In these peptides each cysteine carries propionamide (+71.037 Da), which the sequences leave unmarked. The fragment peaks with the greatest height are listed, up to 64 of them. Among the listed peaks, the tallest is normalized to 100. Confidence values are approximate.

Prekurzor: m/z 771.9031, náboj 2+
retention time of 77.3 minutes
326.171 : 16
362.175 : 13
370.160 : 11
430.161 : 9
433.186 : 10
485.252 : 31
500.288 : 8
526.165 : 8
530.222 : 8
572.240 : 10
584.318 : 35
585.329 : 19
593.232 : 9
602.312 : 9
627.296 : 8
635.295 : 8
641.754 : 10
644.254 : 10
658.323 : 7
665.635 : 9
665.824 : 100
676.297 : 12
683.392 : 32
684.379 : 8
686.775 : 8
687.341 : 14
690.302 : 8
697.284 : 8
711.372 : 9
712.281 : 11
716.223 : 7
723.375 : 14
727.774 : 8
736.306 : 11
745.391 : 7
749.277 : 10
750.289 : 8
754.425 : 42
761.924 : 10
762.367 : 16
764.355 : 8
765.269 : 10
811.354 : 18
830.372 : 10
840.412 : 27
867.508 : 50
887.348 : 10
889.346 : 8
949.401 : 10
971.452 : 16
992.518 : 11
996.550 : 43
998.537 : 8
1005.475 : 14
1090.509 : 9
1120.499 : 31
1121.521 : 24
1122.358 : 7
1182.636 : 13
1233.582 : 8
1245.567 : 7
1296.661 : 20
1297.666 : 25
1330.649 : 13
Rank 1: FVDGQEIAVVYFR
P(correct): 0.99
Modifications: none
Monoisotopic mass: 1541.7878 Da
Matched intensity: 32%
Backbone bonds with an ion: 8 of 12
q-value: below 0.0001
Protein: Glutathione synthetase (GSS, P48637)
Residues: 255-267
Cleavage: one end was not made by the enzyme
Order not fixed by the main ion series: F1-V2, G4-Q5, Y11-R13
What each peak is:
485.25 y3
584.32 y4
683.39 y5
754.43 y6
867.51 y7
996.55 y8
1296.66 y11
362.18 b3
676.30 b6
530.22 b5-NH3
430.16 internal DGQE
1297.67 y11 isotope

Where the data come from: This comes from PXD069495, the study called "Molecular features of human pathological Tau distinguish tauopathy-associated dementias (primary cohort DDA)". Organism of origin: Homo sapiens. Experimental condition: material: cerebral cortex; clinical group: chronic traumatic encephalopathy; extract: sarkosyl-insoluble fraction. Cleavage enzyme: trypsin. The mass spectrometer used for acquisition was timsTOF Pro.